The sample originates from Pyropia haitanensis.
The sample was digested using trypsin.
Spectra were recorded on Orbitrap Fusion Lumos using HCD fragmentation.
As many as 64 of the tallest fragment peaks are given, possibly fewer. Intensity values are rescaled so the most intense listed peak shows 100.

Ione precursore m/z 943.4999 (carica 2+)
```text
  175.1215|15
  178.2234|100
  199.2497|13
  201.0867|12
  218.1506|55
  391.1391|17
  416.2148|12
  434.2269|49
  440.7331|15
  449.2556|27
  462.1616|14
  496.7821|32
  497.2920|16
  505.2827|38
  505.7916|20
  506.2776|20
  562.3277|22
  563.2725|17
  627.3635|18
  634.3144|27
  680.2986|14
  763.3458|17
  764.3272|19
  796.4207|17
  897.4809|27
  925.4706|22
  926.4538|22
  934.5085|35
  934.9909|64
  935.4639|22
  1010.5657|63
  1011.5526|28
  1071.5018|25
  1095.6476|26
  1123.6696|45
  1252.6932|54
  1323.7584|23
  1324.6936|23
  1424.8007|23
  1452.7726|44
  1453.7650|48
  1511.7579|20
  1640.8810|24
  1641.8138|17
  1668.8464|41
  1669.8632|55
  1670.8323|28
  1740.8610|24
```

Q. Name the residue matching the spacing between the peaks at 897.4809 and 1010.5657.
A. The distance between the peaks is 113.0848, which fits the residue mass of leucine or isoleucine (L/I), 113.0841.

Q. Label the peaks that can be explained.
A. 218.1506 is y2, 434.2269 is y4, 563.2725 is y5, 763.3458 is y7, 897.4809 is b8, 1010.5657 is b9, 505.7916 is b9 2+, 562.3277 is b10 2+, 1252.6932 is b11, 1452.7726 is b13, 1668.8464 is b15, 416.2148 is y4-H2O, 440.7331 is b8-NH3 2+, 496.7821 is b9-H2O 2+, 934.9909 is precursor-NH3 2+, 201.0867 is internal AE, 1453.7650 is b13 isotope, 1669.8632 is b15 isotope

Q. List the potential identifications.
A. RPAETIQTLLEAESEAK (very strong, 99%)